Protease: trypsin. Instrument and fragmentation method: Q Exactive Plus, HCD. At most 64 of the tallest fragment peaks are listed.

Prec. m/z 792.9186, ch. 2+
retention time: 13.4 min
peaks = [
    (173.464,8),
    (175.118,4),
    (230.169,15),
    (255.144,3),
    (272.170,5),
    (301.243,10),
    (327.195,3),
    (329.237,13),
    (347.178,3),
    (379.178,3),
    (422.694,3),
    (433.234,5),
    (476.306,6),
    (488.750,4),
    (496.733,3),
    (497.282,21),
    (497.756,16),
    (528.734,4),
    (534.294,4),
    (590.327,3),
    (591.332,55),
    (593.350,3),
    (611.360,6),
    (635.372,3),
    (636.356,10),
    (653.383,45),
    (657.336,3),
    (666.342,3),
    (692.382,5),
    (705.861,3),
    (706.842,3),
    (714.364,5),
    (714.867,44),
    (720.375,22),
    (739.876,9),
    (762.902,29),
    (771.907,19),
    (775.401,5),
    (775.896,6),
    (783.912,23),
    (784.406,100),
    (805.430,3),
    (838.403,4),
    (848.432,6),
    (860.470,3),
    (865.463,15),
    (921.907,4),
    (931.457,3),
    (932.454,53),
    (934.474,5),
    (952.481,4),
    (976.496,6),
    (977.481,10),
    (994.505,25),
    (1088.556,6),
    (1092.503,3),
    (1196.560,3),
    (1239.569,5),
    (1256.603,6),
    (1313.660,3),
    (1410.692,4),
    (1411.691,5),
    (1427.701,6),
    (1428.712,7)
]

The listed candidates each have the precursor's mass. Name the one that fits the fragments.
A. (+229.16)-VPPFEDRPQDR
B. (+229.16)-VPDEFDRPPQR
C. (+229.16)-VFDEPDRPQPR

C. The number of matched b and y ions is 4 for A, 9 for B and 19 for C.

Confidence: 0.99
Ions assigned: 175.118 [y1] | 272.170 [y2] | 497.282 [y4] | 653.383 [y5] | 327.195 [y5^2] | 865.463 [y7] | 433.234 [y7^2] | 994.505 [y8] | 497.756 [y8^2] | 1256.603 [y10] | 329.237 [b1] | 476.306 [b2] | 591.332 [b3] | 720.375 [b4] | 932.454 [b6] | 1088.556 [b7] | 1313.660 [b9] | 657.336 [b9^2] | 705.861 [b10^2] | 255.144 [y2-NH3] | 636.356 [y5-NH3] | 848.432 [y7-NH3] | 976.496 [y8-H2O] | 977.481 [y8-NH3] | 488.750 [y8-H2O^2] | 1092.503 [y9-NH3] | 1239.569 [y10-NH3] | 301.243 [a1] | 692.382 [a4] | 783.912 [precursor-H2O^2] | 784.406 [precursor-NH3^2] | 230.169 [tag ion]